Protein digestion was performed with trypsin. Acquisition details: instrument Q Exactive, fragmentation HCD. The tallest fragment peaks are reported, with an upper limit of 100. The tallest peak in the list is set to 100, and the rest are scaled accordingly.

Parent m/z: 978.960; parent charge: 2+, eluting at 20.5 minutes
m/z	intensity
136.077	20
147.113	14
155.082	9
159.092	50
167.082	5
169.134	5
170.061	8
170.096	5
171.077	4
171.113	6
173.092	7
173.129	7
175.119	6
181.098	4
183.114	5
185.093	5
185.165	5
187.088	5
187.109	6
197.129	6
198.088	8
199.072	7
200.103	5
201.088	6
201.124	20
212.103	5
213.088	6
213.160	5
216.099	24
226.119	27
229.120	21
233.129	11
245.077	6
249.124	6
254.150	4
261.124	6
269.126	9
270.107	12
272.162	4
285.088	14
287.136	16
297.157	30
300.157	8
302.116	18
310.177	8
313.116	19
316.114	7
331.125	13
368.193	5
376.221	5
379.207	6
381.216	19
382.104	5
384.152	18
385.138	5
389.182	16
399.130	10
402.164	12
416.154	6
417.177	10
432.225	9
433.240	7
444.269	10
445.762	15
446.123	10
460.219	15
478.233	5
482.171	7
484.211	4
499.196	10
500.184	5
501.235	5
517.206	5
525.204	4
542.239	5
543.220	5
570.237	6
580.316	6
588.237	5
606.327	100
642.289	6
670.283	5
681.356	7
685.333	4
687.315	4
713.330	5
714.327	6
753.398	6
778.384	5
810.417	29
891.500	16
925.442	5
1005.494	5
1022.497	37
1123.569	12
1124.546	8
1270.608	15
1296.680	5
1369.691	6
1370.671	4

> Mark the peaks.
136.077: imm. Y; 147.113: y1; 159.092: imm. W; 254.150: TAV-H2O internal; 269.126: NTA-H2O internal; 270.107: PDG internal; 272.162: TAV internal; 287.136: NTA internal; 297.157: PQA internal; 302.116: b2; 310.177: y2; 313.116: DNT-H2O internal; 331.125: DNT internal; 381.216: y3; 399.130: b3-NH3; 402.164: DNTA internal; 416.154: b3; 417.177: PDGF internal; 460.219: PQAY internal; 499.196: b4-H2O; 500.184: b4-NH3; 517.206: b4; 570.237: b5-H2O; 588.237: b5; 606.327: y5; 642.289: PDGFPQ internal; 670.283: b6-NH3; 685.333: y12++; 687.315: b6; 753.398: y6; 810.417: y7; 925.442: y8; 1022.497: y9; 1270.608: y11; 1369.691: y12

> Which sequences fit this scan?
- WDNTAVFTPDGFPQAYK: 99%

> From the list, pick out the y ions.
y1, y2, y3, y5, y6, y7, y8, y9, y11 and y12.